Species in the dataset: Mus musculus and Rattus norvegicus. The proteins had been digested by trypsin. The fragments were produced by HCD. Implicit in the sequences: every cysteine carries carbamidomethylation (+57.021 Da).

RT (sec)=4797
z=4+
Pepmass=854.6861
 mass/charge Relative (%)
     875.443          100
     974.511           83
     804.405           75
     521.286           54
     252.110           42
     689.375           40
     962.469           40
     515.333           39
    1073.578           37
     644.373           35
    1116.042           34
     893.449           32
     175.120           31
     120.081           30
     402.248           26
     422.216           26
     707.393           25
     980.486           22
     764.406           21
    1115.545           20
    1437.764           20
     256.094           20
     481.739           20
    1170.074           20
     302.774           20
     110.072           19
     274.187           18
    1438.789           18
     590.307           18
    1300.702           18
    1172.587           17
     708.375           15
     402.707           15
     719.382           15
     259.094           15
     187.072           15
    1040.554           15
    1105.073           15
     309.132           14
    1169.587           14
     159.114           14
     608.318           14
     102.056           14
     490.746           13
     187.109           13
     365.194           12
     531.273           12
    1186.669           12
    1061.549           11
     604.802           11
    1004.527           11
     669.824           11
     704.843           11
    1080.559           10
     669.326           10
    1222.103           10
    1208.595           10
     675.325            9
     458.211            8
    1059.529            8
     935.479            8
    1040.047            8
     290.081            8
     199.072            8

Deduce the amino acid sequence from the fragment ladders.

Precursor neutral mass is 3414.715 Da (m/z 854.6861, charge state 4+).

y ladder, starting at 19.018 for water plus a proton, read from the C-terminus:
y1 175.120: +156.102 = R
y2 274.187: +99.067 = V
y3 402.248: +128.061 = Q
y4 515.333: +113.085 = L/I
y5 644.373: +129.040 = E
y6 804.405: +160.032 = C(+57.02)
y7 875.443: +71.038 = A
y8 974.511: +99.068 = V
y9 1073.578: +99.067 = V
y10 1186.669: +113.091 = L/I
y11 1300.702: +114.033 = N
y12 1437.764: +137.062 = H
The gap from the last y ion to the whole peptide (MH+) is 1977.96, which corresponds to an unassigned stretch

The b series is read from the N-terminus and starts from a proton (1.007):
b2 252.110: +251.103 = possibly H + N
b3 309.132: +57.022 = G
b4 422.216: +113.084 = L/I
b5 521.286: +99.070 = V
b6 608.318: +87.032 = S
b7 707.393: +99.075 = V
b8 764.406: +57.013 = G
b9 893.449: +129.043 = E
b10 980.486: +87.037 = S
b12 1208.595: +228.109 = possibly D + L/I, or E + V, or M + P

Joining the ladders at b 1208.595 and y 1437.764: 770.37 = an unassigned stretch

Partial sequence: [251.103 Da]GLVSVGES[228.109 Da][770.37 Da]HNLVVACELQVR. Mass does not tell L from I, so L stands for either.

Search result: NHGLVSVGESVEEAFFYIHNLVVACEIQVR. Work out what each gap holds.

- NH: calculated 251.102, observed 251.103
- VE: calculated 228.111, observed 228.109
- EAFFYI: calculated 770.364, observed 770.37
Peptide mass: 3414.703 Da (calculated).

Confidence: strong
What each peak is:
102.056,imm E
110.072,imm H
120.081,imm F
159.114,int(VS-CO)
175.120,y1
187.072,int(GE)
187.109,int(VS)
252.110,b2
259.094,int(EE)
274.187,y2
290.081,int(CE)
309.132,b3
365.194,int(IHN)
402.248,y3
402.707,y6++
422.216,b4
458.211,int(FFY)
481.739,b10-H2O++
490.746,b10++
515.333,y4
521.286,b5
531.273,b11-H2O++
590.307,b6-H2O
604.802,b12++
608.318,b6
644.373,y5
669.326,b13++
669.824,b13++ 13C
689.375,b7-H2O
704.843,b14++
707.393,b7
719.382,y12++
764.406,b8
804.405,y6
875.443,y7
893.449,b9
962.469,b10-H2O
974.511,y8
980.486,b10
1004.527,y16++
1040.047,y17++
1040.554,y17++ 13C
1061.549,b11-H2O
1073.578,y9
1115.545,b20++
1116.042,b20++ 13C
1186.669,y10
1208.595,b12
1300.702,y11
1437.764,y12